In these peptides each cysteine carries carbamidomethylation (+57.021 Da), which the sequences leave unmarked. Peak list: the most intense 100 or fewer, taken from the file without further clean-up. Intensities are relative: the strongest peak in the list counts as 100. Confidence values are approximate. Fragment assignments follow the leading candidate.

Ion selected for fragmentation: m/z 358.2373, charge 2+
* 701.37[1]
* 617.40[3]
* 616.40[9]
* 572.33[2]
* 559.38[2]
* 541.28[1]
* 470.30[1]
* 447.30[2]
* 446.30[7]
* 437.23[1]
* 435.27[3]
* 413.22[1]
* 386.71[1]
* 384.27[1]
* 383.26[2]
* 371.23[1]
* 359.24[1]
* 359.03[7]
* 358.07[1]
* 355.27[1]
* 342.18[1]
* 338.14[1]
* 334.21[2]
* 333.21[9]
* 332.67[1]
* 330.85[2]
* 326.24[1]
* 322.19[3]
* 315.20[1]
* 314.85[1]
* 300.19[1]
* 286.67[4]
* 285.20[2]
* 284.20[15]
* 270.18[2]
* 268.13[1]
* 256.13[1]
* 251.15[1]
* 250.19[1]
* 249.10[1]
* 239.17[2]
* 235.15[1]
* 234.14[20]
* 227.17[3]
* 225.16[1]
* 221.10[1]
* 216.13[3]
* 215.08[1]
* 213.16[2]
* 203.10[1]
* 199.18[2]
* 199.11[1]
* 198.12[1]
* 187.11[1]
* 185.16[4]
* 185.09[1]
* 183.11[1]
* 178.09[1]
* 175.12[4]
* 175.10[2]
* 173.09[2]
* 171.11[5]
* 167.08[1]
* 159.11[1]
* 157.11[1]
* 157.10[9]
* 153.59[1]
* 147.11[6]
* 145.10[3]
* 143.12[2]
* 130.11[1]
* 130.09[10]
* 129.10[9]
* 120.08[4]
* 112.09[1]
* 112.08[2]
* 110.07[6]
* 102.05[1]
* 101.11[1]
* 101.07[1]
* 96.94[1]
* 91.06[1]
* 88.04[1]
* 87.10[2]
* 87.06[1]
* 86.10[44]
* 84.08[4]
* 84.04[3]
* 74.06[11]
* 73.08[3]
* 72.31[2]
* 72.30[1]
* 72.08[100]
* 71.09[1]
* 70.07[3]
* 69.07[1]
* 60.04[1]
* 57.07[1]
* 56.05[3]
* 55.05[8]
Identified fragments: y1 +K at 147.11 | y2 +S at 234.14 | y3 +V at 333.21 | y4 +L at 446.30 | y5 +I at 559.38 | y6 +G at 616.40 | b2 +VG at 157.10 | b3 +I at 270.18 | b4 +L at 383.26 | y1-NH3 at 130.09 | y2-H2O at 216.13 | y3-H2O at 315.20 | y6-NH3^2+ at 300.19 | a2 at 129.10 | a4 at 355.27 | int. GI-CO at 143.12 | int. VS-CO at 159.11 | int. GI at 171.11 | int. LV-CO at 185.16 | int. VS at 187.11 | int. IL-CO at 199.18 | int. LV at 213.16 | int. IL at 227.17 | int. GIL at 284.20 | int. ILV at 326.24 | immonium S at 60.04 | immonium V at 72.08 | immonium K-NH3 at 84.08 | immonium L/I at 86.10 | immonium K at 101.11 | immonium V M+1 at 73.08 | immonium L/I M+1 at 87.10 | a2 M+1 at 130.11 | y2 M+1 at 235.15 | int. GIL M+1 at 285.20 | y3 M+1 at 334.21 | b4 M+1 at 384.27 | y4 M+1 at 447.30 | y6 M+1 at 617.40
Putative peptide: VGILVSK (confidence 99%)
Molecular formula: C33H62N8O9
Calculated monoisotopic mass: 714.4640 Da
Error: -5.5 ppm
Matched intensity: 73%
Protein: Formyltetrahydrofolate deformylase (purU, A0A0K2G6V3)
Position in protein: 95-101
Species: Nitrospira moscoviensis
Precursor neutral mass: 714.460 Da

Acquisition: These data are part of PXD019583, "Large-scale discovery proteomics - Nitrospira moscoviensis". Sample species: Nitrospira moscoviensis. The sample: run type: fraction series; strain: M-1; genome: NZ_CP011801.1; material: cells; medium: NOB mineral salts medium with nitrite; setting: membrane bioreactor, steady state; extract: soluble protein fraction, high pH reversed-phase fractionated; fraction: high pH fraction 4. Protein cleavage by trypsin. Mass spectrometer used: Q Exactive.